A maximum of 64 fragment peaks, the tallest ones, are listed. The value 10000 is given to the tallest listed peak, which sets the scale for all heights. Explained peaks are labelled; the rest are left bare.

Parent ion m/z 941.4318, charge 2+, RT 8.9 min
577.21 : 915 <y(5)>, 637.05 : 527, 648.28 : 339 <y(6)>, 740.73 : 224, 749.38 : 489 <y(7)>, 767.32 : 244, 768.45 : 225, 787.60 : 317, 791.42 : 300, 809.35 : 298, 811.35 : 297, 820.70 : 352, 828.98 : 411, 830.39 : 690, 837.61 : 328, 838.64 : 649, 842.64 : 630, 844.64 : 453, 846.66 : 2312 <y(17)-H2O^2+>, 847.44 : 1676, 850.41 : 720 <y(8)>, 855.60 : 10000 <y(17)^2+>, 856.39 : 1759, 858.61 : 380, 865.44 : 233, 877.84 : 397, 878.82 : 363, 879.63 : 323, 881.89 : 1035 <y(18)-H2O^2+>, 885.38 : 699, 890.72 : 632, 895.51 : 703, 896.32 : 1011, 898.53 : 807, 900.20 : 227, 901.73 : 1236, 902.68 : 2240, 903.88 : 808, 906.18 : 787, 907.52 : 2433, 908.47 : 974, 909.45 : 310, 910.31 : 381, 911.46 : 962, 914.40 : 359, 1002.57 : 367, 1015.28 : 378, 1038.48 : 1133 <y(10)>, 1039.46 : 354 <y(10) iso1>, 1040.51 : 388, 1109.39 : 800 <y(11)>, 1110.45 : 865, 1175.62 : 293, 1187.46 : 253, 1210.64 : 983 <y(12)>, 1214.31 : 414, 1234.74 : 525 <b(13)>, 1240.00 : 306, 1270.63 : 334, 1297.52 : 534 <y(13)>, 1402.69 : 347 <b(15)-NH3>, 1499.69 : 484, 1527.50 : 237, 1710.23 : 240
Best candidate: TAPNSNSTATSTTANSNSR [0.99]
Formula: C71H120N26O34
Monoisotopic mass: 1880.8460 Da
Precursor mass error: +1.6 ppm
Matched intensity: 40%
Bond coverage: 9 of 18
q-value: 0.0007
From protein: Probable N-acetyltransferase san (san, Q9NHD5)
Taxon: Drosophila melanogaster
Neutral mass: 1880.849 Da

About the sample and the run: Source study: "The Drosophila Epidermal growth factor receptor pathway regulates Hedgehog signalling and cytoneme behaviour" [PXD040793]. Organism: Drosophila melanogaster. Conditions of this sample: material: whole larvae; genotype: act-Gal4, Gal80ts > UAS-Ihog-RFP; treatment: RFP-Trap pull-down of Ihog-RFP; time: 18 h transgene expression; extract: RFP-Trap immunoprecipitate. The enzyme used for digestion was trypsin. Run on LTQ Orbitrap Velos, fragmented with CID. Fragments were measured at unit resolution, so match them within 0.5 m/z.